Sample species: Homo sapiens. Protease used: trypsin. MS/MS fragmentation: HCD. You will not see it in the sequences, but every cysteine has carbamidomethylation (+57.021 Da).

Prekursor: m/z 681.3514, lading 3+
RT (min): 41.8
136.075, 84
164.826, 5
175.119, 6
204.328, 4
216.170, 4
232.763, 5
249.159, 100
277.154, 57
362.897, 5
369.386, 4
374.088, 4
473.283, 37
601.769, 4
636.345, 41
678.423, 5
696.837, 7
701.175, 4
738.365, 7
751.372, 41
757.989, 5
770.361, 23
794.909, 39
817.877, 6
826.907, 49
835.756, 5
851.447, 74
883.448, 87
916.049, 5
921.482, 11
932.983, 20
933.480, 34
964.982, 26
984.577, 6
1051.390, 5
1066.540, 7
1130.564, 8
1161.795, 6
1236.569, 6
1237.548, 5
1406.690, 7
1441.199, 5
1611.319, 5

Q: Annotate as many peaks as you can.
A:
immonium Y	136.075
y1	175.119
a2	249.159
b2	277.154
y5	473.283
y6	636.345
y13(2+)	696.837
y14-64(2+)	738.365
y7	751.372
y14(2+)	770.361
y15-64(2+)	794.909
y15(2+)	826.907
y16-64(2+)	851.447
y16(2+)	883.448
y9	921.482
y17-64(2+)	932.983
y17-64(2+) M+1	933.480
y17(2+)	964.982
y12	1236.569
b12	1406.690

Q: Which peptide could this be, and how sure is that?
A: LYIIM[Oxidation]RGEEGLDYGGIAR
Probability: 99%

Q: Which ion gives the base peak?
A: The ion at m/z 249.159 is a2, corresponding to the first 2 residues (LY), charge 1+, minus CO.